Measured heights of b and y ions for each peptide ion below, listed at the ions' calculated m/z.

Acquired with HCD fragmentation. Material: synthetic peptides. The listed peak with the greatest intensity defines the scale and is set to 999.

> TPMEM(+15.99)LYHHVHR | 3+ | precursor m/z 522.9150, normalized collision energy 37
175.119[999] [y1]
199.108[181] [b2]
274.656[288] [y4^2]
312.178[504] [y2]
343.186[268] [y5^2]
411.246[526] [y3]
424.717[149] [y6^2]
481.259[139] [y7^2]
548.305[716] [y4]
554.777[133] [y8^2]
619.298[158] [y9^2]
684.819[317] [y10^2]
685.364[529] [y5]
848.427[329] [y6]
961.511[82] [y7]

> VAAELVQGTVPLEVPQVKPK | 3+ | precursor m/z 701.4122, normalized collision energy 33
147.113[127] [y1]
171.113[716] [b2]
242.150[348] [b3]
244.166[822] [y2]
348.724[239] [y6^2]
371.193[311] [b4]
372.261[181] [y3]
398.258[45] [y7^2]
471.329[43] [y4]
484.277[387] [b5]
567.848[519] [y10^2]
583.345[190] [b6]
599.388[35] [y5]
617.382[46] [y11^2]
696.440[999] [y6]
711.404[61] [b7]
760.446[84] [y14^2]
795.509[182] [y7]
809.980[43] [y15^2]
869.473[51] [b9]
924.551[178] [y8]
966.562[29] [y18^2]
1037.635[58] [y9]
1134.688[863] [y10]
1233.757[39] [y11]
1391.826[73] [y13]

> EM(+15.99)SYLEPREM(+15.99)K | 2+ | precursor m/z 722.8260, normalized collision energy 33
147.113[34] [y1]
277.085[239] [b2]
294.148[61] [y2]
338.676[10] [y5^2]
364.117[103] [b3]
403.197[12] [y6^2]
423.191[11] [y3]
459.739[30] [y7^2]
527.181[46] [b4]
541.271[52] [y8^2]
579.292[30] [y4]
584.787[94] [y9^2]
640.265[27] [b5]
676.345[999] [y5]
769.307[8] [b6]
805.387[396] [y6]
918.471[395] [y7]
1022.461[16] [b8]
1081.535[136] [y8]
1168.567[320] [y9]

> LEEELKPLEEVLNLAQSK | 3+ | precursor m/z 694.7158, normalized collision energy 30
147.113[268] [y1]
234.145[169] [y2]
243.134[731] [b2]
362.203[147] [y3]
372.177[275] [b3]
433.241[414] [y4]
501.219[135] [b4]
546.325[342] [y5]
605.814[296] [b10^2]
655.348[159] [b11^2]
660.367[999] [y6]
670.875[212] [y12^2]
734.922[283] [y13^2]
773.452[808] [y7]
839.451[154] [b7]
920.507[638] [y16^2]
985.028[350] [y17^2]
1001.563[162] [y9]
1210.620[345] [b10]
1309.689[223] [b11]
1340.742[640] [y12]

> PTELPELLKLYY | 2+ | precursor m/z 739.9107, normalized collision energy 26
182.081[68] [y1]
199.108[198] [b2]
328.150[482] [b3]
345.145[213] [y2]
441.234[694] [b4]
458.229[39] [y3]
511.300[18] [b9^2]
519.797[62] [y8^2]
538.287[31] [b5]
567.842[277] [b10^2]
576.339[12] [y9^2]
586.324[147] [y4]
640.860[21] [y10^2]
649.374[265] [b11^2]
667.330[47] [b6]
699.408[73] [y5]
780.414[133] [b7]
812.492[37] [y6]
893.498[205] [b8]
941.534[34] [y7]
1021.593[119] [b9]
1038.587[999] [y8]
1134.677[183] [b10]
1151.671[104] [y9]
1280.714[97] [y10]
1297.740[50] [b11]
1381.761[65] [y11]

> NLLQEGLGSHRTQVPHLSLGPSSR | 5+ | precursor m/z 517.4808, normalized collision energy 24
175.119[51] [y1]
223.622[315] [y4^2]
228.134[871] [b2]
252.132[92] [y5^2]
262.151[74] [y2]
308.674[69] [y6^2]
341.218[273] [b3]
349.183[90] [y3]
408.732[195] [y8^2]
446.236[325] [y4]
460.253[89] [y13^3]
503.257[489] [y5]
511.943[247] [b14^3]
525.272[231] [b10^2]
586.983[88] [y16^3]
603.323[111] [b11^2]
605.991[999] [y17^3]
616.341[341] [y6]
643.685[181] [y18^3]
655.341[141] [b6]
656.685[113] [b18^3]
662.692[426] [y19^3]
703.373[324] [y7]
705.707[960] [y20^3]
713.387[110] [b20^3]
748.393[204] [y21^3]
816.457[115] [y8]

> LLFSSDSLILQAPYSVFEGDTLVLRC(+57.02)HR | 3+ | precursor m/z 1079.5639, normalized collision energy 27
175.119[99] [y1]
227.175[240] [b2]
312.178[11] [y2]
374.244[58] [b3]
461.276[35] [b4]
472.209[38] [y3]
527.801[61] [y8^2]
613.825[30] [y10^2]
663.335[24] [b6]
750.367[112] [b7]
751.880[25] [y12^2]
801.414[15] [y13^2]
844.930[12] [y14^2]
863.451[160] [b8]
926.462[18] [y15^2]
974.989[506] [y16^2]
976.535[96] [b9]
1010.507[639] [y17^2]
1054.594[90] [y8]
1074.536[571] [y18^2]
1089.619[39] [b10]
1131.078[999] [y19^2]
1187.620[567] [y20^2]
1217.678[18] [b11]
1226.642[15] [y10]
1244.162[154] [y21^2]
1287.678[127] [y22^2]
1345.192[114] [y23^2]
1388.708[126] [y24^2]
1432.224[150] [y25^2]
1505.758[154] [y26^2]

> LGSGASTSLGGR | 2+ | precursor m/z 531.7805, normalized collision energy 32
171.113[252] [b2]
175.119[29] [y1]
232.140[29] [y2]
258.145[83] [b3]
289.162[179] [y3]
315.166[28] [b4]
374.701[5] [y8^2]
386.203[40] [b5]
402.246[122] [y4]
446.728[24] [y10^2]
475.239[21] [y11^2]
489.278[353] [y5]
590.326[420] [y6]
677.358[999] [y7]
748.395[268] [y8]
805.416[401] [y9]
892.448[342] [y10]
949.470[581] [y11]

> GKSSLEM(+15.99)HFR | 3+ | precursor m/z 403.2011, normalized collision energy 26
175.119[141] [y1]
186.124[286] [b2]
230.127[63] [y3^2]
273.156[23] [b3]
303.644[113] [y4^2]
322.187[196] [y2]
360.188[13] [b4]
368.166[63] [y5^2]
424.708[185] [y6^2]
459.246[224] [y3]
468.224[235] [y7^2]
473.272[33] [b5]
511.740[999] [y8^2]
602.314[18] [b6]
606.282[116] [y4]
735.324[194] [y5]
749.350[83] [b7]
848.408[87] [y6]

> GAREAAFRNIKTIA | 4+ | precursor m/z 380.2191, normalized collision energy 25
129.066[163] [b2]
203.139[369] [y2]
243.127[80] [b5^2]
285.167[197] [b3]
304.187[111] [y3]
414.210[291] [b4]
432.282[98] [y4]
439.246[539] [b12^3]
463.937[716] [y12^3]
476.941[173] [b13^3]
481.793[999] [y8^2]
485.247[432] [b5]
487.252[148] [b9^2]
487.616[427] [y13^3]
517.311[937] [y9^2]
543.794[319] [b10^2]
552.830[102] [y10^2]
607.841[836] [b11^2]
658.365[341] [b12^2]

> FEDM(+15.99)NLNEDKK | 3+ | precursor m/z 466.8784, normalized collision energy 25
138.108[51] [y2^2]
147.113[55] [y1]
275.208[208] [y2]
277.118[216] [b2]
317.164[33] [y5^2]
373.706[44] [y6^2]
390.235[63] [y3]
392.145[41] [b3]
430.727[41] [y7^2]
504.245[107] [y8^2]
519.277[114] [y4]
539.181[52] [b4]
561.758[999] [y9^2]
626.280[663] [y10^2]
633.320[430] [y5]
653.224[299] [b5]
746.404[52] [y6]
766.308[43] [b6]
860.447[73] [y7]
1124.420[9] [b9]